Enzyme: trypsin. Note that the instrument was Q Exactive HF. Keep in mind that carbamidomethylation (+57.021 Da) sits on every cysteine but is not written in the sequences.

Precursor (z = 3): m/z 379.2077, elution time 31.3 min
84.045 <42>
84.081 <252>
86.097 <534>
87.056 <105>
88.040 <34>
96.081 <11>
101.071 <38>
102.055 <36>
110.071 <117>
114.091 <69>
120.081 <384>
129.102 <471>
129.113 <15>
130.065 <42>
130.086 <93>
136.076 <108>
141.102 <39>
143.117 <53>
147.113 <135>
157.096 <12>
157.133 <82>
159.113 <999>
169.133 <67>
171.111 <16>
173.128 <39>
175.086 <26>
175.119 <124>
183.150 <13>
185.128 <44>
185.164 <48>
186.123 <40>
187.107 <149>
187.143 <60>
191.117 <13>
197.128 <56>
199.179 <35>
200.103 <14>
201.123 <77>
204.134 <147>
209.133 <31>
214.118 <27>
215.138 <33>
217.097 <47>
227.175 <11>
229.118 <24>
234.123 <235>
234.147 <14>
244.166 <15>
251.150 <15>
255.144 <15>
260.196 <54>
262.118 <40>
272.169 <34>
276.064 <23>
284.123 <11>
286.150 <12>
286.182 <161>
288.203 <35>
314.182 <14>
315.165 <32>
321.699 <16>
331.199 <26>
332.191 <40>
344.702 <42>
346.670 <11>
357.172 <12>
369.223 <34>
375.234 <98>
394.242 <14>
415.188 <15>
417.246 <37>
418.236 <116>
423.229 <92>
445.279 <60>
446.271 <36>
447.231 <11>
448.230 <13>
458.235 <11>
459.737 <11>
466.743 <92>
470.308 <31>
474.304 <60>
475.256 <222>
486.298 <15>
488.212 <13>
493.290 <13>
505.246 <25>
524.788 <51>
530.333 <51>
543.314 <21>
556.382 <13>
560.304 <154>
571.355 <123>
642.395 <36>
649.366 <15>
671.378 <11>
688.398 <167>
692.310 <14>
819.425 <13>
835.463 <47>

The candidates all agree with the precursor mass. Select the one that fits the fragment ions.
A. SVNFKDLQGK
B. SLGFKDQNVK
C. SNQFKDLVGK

Answer: A, SVNFKDLQGK.

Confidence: 99%
Interpreted peaks: 84.045 = imm Q-NH3; 84.081 = imm K-NH3; 86.097 = imm L/I; 87.056 = imm N; 88.040 = imm D; 101.071 = imm Q; 120.081 = imm F; 129.102 = y_1-H2O; 130.086 = y_1-NH3; 147.113 = y_1; 159.113 = a_2; 186.123 = y_2-H2O; 187.107 = b_2; 201.123 = DL-CO internal; 204.134 = y_2; 214.118 = VN internal; 229.118 = DL internal; 234.123 = NF-CO internal; 262.118 = NF internal; 284.123 = b_3-NH3; 314.182 = y_3-H2O; 315.165 = y_3-NH3; 332.191 = y_3; 344.702 = y_6++; 418.236 = y_7++; 445.279 = y_4; 458.235 = b_8-NH3++; 466.743 = b_8++; 475.256 = y_8++; 524.788 = y_9++; 560.304 = y_5; 671.378 = y_6-NH3; 688.398 = y_6; 835.463 = y_7